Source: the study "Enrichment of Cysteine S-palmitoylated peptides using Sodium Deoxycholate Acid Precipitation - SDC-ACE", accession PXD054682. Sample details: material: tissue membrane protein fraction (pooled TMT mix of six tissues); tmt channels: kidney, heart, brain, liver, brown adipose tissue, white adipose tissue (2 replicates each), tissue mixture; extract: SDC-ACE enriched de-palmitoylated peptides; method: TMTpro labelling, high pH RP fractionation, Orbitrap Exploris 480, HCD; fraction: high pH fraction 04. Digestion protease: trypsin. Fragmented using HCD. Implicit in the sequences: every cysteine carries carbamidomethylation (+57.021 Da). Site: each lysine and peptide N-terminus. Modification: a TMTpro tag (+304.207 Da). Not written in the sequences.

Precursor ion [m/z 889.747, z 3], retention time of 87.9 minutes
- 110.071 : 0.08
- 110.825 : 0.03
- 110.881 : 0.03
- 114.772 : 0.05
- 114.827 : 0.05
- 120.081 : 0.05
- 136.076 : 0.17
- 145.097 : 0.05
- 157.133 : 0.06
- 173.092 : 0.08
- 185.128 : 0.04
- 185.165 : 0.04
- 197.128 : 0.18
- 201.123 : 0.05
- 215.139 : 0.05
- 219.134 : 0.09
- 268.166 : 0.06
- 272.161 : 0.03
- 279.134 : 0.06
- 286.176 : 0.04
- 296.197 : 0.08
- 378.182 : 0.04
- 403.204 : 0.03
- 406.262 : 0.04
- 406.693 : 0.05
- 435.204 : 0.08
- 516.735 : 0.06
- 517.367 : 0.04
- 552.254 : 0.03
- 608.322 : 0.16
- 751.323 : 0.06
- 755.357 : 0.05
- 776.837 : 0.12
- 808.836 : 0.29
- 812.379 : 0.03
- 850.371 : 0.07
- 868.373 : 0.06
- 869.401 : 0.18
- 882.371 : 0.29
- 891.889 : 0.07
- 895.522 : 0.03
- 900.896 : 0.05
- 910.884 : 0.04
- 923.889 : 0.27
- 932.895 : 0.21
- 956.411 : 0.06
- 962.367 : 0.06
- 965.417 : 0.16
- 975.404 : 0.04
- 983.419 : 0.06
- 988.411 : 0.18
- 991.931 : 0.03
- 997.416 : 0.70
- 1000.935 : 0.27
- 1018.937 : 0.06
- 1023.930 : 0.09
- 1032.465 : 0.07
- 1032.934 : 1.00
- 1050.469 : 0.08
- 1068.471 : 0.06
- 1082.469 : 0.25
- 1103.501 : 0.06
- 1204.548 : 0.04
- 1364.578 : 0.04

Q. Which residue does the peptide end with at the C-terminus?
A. S = serine.

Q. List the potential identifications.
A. TSDM(+15.99)GGYATCHDFTEAVITALS (confident)

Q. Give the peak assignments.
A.
ion	m/z
y(2)+	219.13
b(1)+	406.26
b(3)+	608.32
b(4)+	755.36
b(5)+	812.38
b(6)+	869.40
b(7)+	1032.47
b(8)+	1103.50
b(9)+	1204.55
b(10)+	1364.58
b(11)++	751.32
b(12)++	808.84
b(13)++	882.37
b(14)++	932.90
b(15)++	997.42
b(16)++	1032.93
b(17)++	1082.47
y(2)-H2O+	201.12
y(3)-H2O+	272.16
b(14)-H2O++	923.89
b(15)-H2O++	988.41
b(16)-H2O++	1023.93
int AT-CO	145.10
int AL-CO	157.13
int AT	173.09
int AL	185.13
int IT-H2O	197.13
int IT	215.14
int ITA-H2O	268.17
int ITA	286.18
immonium H	110.07
immonium F	120.08
immonium Y	136.08

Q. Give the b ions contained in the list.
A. b1, b3, b4, b5, b6, b7, b8, b9, b10, b11, b12, b13, b14, b15, b16 and b17.

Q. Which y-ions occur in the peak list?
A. y2.

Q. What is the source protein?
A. Isocitrate dehydrogenase [NAD] subunit, mitochondrial (Idh3b, A0A668KL51, Mus musculus), residues 359 to 380.